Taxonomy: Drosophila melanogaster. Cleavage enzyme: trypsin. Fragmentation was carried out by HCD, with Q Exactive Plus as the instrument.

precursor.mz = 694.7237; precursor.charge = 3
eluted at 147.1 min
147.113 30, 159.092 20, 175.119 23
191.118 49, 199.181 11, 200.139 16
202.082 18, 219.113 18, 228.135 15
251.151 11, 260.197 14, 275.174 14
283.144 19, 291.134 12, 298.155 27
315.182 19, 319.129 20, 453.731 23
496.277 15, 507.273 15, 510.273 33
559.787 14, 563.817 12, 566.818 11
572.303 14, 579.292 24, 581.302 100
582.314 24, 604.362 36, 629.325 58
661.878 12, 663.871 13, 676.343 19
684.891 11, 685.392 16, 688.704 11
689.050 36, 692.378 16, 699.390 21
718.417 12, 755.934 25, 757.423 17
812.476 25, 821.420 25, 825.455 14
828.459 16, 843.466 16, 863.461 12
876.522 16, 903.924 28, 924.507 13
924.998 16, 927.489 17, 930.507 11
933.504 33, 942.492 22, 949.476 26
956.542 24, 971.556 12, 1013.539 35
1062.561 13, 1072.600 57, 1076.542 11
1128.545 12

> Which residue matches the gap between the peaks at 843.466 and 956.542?
Gap of 113.076 observed, consistent with residue mass 113.084 for leucine or isoleucine (L/I).

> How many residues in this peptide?
Its length is 19 residues.

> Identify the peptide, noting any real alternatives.
NSEKLIASLLANAKPQEQK
Confidence: near certain

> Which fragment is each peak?
147.113 = y1 | 202.082 = b2 | 275.174 = y2 | 507.273 = y9++ | 563.817 = y10++ | 572.303 = b5 | 629.325 = y5 | 663.871 = y12++ | 685.392 = b6 | 689.050 = p-NH3+++ | 699.390 = y13++ | 718.417 = b14-H2O++ | 755.934 = y14++ | 757.423 = y6 | 812.476 = y15++ | 825.455 = b8-H2O | 828.459 = y7 | 843.466 = b8 | 876.522 = y16++ | 942.492 = y8 | 956.542 = b9 | 1013.539 = y9